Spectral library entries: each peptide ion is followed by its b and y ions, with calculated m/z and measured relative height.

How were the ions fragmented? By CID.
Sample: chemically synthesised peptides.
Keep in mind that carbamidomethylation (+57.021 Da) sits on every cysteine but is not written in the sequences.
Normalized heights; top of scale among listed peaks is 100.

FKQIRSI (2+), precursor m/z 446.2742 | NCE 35
(219.134) 2 <y2>
(259.160) 3 <b4^2+>
(276.171) 30 <b2>
(337.211) 3 <b5^2+>
(372.740) 16 <y6^2+>
(375.235) 8 <y3>
(380.727) 5 <b6^2+>
(404.229) 11 <b3>
(488.319) 24 <y4>
(517.313) 2 <b4>
(616.378) 100 <y5>
(673.414) 3 <b5>

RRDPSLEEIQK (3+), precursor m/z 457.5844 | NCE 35
(147.113) 4 <y1>
(157.108) 7 <b2^2+>
(214.622) 100 <b3^2+>
(275.171) 2 <y2>
(306.664) 1 <b5^2+>
(313.210) 2 <b2>
(363.206) 2 <b6^2+>
(388.255) 7 <y3>
(428.236) 19 <b3>
(472.258) 4 <y8^2+>
(492.249) 47 <b8^2+>
(517.298) 4 <y4>
(548.791) 33 <b9^2+>
(612.820) 50 <b10^2+>
(646.341) 3 <y5>
(759.425) 2 <y6>
(943.509) 43 <y8>

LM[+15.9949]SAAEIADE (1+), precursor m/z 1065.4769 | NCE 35
(334.124) 3 <y3>
(419.196) 5 <b4>
(447.209) 8 <y4>
(490.233) 8 <b5>
(576.251) 12 <y5>
(619.276) 35 <b6>
(647.288) 9 <y6>
(718.325) 9 <y7>
(732.360) 100 <b7>
(803.397) 82 <b8>
(805.357) 33 <y8>
(918.424) 94 <b9>

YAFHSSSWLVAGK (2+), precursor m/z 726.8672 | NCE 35
(235.108) 4 <b2>
(275.171) 18 <y3>
(337.205) 4 <y6^2+>
(374.240) 14 <y4>
(382.176) 3 <b3>
(483.709) 2 <b8^2+>
(487.324) 9 <y5>
(519.235) 25 <b4>
(536.283) 62 <y10^2+>
(540.251) 4 <b9^2+>
(589.785) 3 <b10^2+>
(606.267) 21 <b5>
(609.817) 58 <y11^2+>
(625.304) 3 <b11^2+>
(645.336) 15 <y12^2+>
(653.814) 2 <b12^2+>
(673.403) 18 <y6>
(693.299) 6 <b6>
(760.435) 13 <y7>
(780.331) 4 <b7>
(847.467) 42 <y8>
(934.499) 100 <y9>
(966.410) 9 <b8>
(1071.558) 27 <y10>
(1079.495) 19 <b9>
(1178.563) 33 <b10>
(1218.627) 5 <y11>
(1249.600) 18 <b11>
(1306.621) 7 <b12>